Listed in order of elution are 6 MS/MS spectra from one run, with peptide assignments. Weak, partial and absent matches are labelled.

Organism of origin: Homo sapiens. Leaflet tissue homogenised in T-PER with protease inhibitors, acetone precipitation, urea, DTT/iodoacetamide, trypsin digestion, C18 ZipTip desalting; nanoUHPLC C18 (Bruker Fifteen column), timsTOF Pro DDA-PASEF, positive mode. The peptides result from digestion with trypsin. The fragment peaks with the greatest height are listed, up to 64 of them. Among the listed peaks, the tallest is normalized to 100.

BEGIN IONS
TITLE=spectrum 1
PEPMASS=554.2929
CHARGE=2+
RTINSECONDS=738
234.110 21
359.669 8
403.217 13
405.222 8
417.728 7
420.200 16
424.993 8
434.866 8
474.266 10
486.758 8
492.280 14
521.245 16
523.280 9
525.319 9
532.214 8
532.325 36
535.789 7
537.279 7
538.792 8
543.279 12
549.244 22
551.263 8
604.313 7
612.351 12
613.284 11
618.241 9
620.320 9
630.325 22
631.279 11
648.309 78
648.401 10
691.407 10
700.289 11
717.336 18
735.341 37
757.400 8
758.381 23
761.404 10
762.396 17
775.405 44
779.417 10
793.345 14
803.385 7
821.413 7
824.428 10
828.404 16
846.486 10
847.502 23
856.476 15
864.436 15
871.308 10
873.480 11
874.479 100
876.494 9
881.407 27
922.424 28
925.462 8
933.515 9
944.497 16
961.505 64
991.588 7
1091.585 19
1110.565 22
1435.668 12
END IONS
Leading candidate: LLPHANEVSQ
Estimated confidence: confident, 98%
Monoisotopic mass: 1106.5720 Da
Explained intensity: 45%
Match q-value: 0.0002
Organism: Homo sapiens
Matched peaks: 874.48 is b8, 648.31 is int PHANEV, 961.51 is b9, 775.41 is b7, 532.33 is b5, 881.41 is y8, 758.38 is b7-NH3, 549.24 is int PHANE, 234.11 is y2, 944.50 is b9-NH3, 420.20 is int PHAN, 856.48 is b8-H2O, 846.49 is a8, 933.52 is a9, 757.40 is b7-H2O

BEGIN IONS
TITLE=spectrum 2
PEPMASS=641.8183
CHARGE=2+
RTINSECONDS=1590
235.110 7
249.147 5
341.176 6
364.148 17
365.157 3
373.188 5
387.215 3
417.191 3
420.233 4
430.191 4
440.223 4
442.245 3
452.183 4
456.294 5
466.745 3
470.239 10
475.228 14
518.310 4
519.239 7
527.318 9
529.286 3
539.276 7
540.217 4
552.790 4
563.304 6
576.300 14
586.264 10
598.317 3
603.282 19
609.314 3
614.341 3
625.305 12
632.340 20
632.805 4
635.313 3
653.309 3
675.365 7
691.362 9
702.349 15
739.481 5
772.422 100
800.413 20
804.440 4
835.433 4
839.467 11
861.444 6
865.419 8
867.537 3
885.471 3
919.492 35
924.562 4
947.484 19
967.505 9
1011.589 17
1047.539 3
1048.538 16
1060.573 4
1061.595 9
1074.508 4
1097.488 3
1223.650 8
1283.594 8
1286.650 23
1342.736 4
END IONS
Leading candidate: SFEFPVGDAVSK
Estimated confidence: probable, 90%
Monoisotopic mass: 1281.6241 Da
Explained intensity: 33%
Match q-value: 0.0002
Matched peaks: 772.42 is y8, 919.49 is y9, 364.15 is b3, 1048.54 is y10, 576.30 is y6, 235.11 is b2, 675.37 is y7, 632.81 is precursor-H2O 2+

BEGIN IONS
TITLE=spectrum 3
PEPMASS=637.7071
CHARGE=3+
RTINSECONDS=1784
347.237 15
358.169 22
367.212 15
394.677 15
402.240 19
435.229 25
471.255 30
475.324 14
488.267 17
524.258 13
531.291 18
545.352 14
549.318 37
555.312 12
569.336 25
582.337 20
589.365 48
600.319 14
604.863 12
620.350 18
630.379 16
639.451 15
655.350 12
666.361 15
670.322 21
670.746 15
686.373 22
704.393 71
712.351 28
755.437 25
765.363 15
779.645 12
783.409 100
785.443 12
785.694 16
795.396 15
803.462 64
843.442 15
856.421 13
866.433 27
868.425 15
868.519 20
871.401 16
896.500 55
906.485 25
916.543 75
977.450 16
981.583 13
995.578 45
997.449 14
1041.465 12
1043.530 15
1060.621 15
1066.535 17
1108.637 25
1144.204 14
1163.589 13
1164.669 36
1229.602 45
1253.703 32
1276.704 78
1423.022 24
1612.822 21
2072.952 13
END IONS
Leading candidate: GLQHLYALVLVN[Deamidated]NKISK
Estimated confidence: probable, 95%
Monoisotopic mass: 1910.0989 Da
Explained intensity: 40%
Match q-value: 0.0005
Organism: Homo sapiens
Matched peaks: 783.41 is b7, 916.54 is y8, 704.39 is y6, 803.46 is y7, 896.50 is b8, 589.37 is y5, 995.58 is b9, 549.32 is b5, 471.26 is int N[Deamidated]NKI, 1108.64 is b10, 358.17 is int N[Deamidated]NK, 686.37 is y6-H2O, 402.24 is y7 2+, 475.32 is y4, 785.44 is y7-H2O

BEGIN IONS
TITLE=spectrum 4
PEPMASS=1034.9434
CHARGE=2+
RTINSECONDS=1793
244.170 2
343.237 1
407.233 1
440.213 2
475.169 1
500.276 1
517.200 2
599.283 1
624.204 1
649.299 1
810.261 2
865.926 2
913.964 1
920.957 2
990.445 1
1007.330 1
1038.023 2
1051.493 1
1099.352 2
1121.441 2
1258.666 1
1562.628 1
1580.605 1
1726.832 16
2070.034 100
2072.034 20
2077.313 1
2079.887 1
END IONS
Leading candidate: unassigned

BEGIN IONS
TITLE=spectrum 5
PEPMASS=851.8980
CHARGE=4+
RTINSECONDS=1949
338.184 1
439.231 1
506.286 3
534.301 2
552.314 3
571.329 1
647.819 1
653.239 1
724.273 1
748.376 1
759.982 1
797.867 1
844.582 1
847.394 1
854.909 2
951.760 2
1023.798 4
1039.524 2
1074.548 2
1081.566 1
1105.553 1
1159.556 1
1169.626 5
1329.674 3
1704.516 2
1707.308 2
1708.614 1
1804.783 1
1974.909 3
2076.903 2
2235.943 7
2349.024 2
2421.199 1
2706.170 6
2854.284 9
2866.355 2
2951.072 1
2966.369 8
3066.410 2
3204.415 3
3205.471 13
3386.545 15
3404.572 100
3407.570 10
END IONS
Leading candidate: SLHTLFGDK[Carbamidomethyl]LC[Carbamidomethyl]TVATLRETYGEMADC[Carbamidomethyl]C[Carbamidomethyl]AK
Estimated confidence: unlikely, 25%
Competing matches: SLHTLFGD[Carbamidomethyl]KLC[Carbamidomethyl]TVATLRETYGEMADC[Carbamidomethyl]C[Carbamidomethyl]AK, unlikely, 15%
The doubt is over which residue is modified.
Matched peaks under the best match: 3404.57 is precursor, 2966.37 is y25, 2235.94 is y19, 2706.17 is y23, 1169.63 is b10, 1329.67 is b11, 1974.91 is y17, 552.31 is b5, 3204.42 is y27, 1039.52 is b9-NH3, 2349.02 is y20, 951.76 is y24 3+, 534.30 is b5-H2O, 1804.78 is y15, 338.18 is b3, 2421.20 is b21, 724.27 is y6, 847.39 is precursor-H2O 4+, 653.24 is y5, 439.23 is b4

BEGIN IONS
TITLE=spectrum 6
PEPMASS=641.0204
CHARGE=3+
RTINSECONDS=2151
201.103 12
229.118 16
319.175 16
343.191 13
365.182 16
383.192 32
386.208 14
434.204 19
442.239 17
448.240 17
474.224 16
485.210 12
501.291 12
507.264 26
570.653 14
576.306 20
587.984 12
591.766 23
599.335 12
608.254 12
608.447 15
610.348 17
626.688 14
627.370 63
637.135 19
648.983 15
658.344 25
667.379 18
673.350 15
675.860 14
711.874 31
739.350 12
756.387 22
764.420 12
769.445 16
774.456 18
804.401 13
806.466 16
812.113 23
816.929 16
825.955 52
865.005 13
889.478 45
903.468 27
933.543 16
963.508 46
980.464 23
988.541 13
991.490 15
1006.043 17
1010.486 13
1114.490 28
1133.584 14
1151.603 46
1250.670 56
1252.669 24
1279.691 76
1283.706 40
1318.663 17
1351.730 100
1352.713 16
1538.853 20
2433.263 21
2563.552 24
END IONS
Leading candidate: VK[Carbamyl]DLATVYVDVLKDSGR
Estimated confidence: probable, 85%
Monoisotopic mass: 1920.0316 Da
Explained intensity: 33%
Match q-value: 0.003
Organism: Homo sapiens
Matched peaks: 1351.73 is y12, 1250.67 is y11, 825.96 is y15 2+, 1151.60 is y10, 889.48 is y8, 711.87 is y13 2+, 658.34 is y6-NH3, 576.31 is y10 2+, 434.20 is y4, 774.46 is y7, 319.18 is y3, 816.93 is y15-H2O 2+, 1133.58 is y10-H2O, 386.21 is b3, 988.54 is y9